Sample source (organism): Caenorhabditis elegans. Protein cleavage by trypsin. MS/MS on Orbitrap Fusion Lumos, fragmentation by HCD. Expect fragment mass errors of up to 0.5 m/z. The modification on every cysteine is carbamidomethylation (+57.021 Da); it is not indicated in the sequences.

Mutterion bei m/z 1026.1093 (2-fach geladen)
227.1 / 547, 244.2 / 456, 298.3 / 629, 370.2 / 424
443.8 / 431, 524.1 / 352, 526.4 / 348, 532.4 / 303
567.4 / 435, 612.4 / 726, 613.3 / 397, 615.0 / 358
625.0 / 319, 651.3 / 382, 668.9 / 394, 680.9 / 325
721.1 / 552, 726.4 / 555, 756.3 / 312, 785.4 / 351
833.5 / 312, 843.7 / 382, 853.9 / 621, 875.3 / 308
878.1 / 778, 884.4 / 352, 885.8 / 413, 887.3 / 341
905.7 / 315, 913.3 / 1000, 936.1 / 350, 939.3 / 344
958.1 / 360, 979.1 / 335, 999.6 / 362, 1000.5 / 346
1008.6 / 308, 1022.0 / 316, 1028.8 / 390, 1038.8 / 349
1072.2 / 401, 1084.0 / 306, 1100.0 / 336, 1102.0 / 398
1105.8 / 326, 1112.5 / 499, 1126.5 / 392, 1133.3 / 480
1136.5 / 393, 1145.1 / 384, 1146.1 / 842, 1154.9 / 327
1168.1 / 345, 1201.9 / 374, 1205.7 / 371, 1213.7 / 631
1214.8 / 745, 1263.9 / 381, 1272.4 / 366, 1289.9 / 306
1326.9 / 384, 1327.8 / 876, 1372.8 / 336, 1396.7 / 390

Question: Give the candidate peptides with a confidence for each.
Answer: ILAAGGEIITLDQLALKSPK [high]

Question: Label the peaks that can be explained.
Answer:
b2: 227.1
y2: 244.2
b3: 298.3
b7: 612.4
y7: 756.3
y8: 884.4
y18^2: 913.3
y9: 999.6
y10: 1112.5
y11: 1213.7
y12: 1326.9

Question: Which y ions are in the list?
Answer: y2, y7, y8, y9, y10, y11, y12 and y18.

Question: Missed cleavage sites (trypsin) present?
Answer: Yes: after K17 (1 in all).

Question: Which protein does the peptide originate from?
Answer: Large ribosomal subunit protein eL18 (rpl-18, O45946), residues 113 to 132.

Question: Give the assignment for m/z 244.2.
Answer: m/z 244.2 = y2; the last 2 residues (PK), charge 1+.